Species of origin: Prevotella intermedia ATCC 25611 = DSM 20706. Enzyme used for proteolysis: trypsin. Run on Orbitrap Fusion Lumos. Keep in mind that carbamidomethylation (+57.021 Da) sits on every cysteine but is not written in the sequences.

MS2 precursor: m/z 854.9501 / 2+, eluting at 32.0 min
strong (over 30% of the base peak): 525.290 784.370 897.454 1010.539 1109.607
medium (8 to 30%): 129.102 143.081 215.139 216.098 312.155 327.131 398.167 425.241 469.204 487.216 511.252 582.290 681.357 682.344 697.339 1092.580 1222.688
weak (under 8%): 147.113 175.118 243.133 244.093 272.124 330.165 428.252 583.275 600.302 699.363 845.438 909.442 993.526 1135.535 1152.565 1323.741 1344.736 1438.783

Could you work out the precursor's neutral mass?
Multiplying (m/z − 1.00728) by 2 gives a neutral mass of 1707.886 Da.

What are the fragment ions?
143.081 = b2 | 175.118 = y1 | 215.139 = TI internal | 216.098 = NT internal | 244.093 = EN internal | 272.124 = b3 | 428.252 = NTIV internal | 469.204 = b5-H2O | 487.216 = b5 | 525.290 = y4 | 582.290 = b6-H2O | 583.275 = b6-NH3 | 600.302 = b6 | 681.357 = b7-H2O | 682.344 = b7-NH3 | 697.339 = y6 | 699.363 = b7 | 784.370 = y7 | 897.454 = y8 | 1010.539 = y9 | 1092.580 = y10-NH3 | 1109.607 = y10 | 1222.688 = y11 | 1323.741 = y12

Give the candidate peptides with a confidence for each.
AAENTIVIISGDHNVR
Confidence in the match: confident, 99%